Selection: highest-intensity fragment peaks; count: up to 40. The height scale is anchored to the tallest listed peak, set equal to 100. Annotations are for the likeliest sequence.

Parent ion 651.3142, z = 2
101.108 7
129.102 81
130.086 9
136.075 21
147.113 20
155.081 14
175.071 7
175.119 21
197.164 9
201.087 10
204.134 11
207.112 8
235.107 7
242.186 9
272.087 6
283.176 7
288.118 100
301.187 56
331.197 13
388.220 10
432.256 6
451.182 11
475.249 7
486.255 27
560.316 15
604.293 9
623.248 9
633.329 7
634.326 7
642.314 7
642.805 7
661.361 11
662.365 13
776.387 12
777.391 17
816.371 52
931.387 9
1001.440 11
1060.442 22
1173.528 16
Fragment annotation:
- y(1), 147.113
- y(2), 204.134
- y(3), 301.187
- y(4), 388.220
- y(5), 475.249
- y(6), 604.293
- y(8), 816.371
- y(10), 1060.442
- y(11), 1173.528
- b(2), 242.186
- b(4), 486.255
- b(9), 1001.440
- y(1)-H2O, 129.102
- y(1)-NH3, 130.086
- y(3)-H2O, 283.176
- a(1), 101.108
- precursor-H2O^2, 642.314
- precursor-NH3^2, 642.805
- int. PG, 155.081
- int. SS, 175.071
Ranking:
1) KLEDPDESSPGK [99%]
Modified residues: none; Monoisotopic mass: 1300.6147 Da; Error: -0.6 ppm; Explained intensity: 55%; Bonds covered: 9 of 11; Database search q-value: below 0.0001; Precursor neutral mass: 1300.614 Da

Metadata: Sample organism: Mus musculus. Conditions of this sample: genotype: wild type. Digest: trypsin. Instrument: Q Exactive Plus (fragmentation by HCD).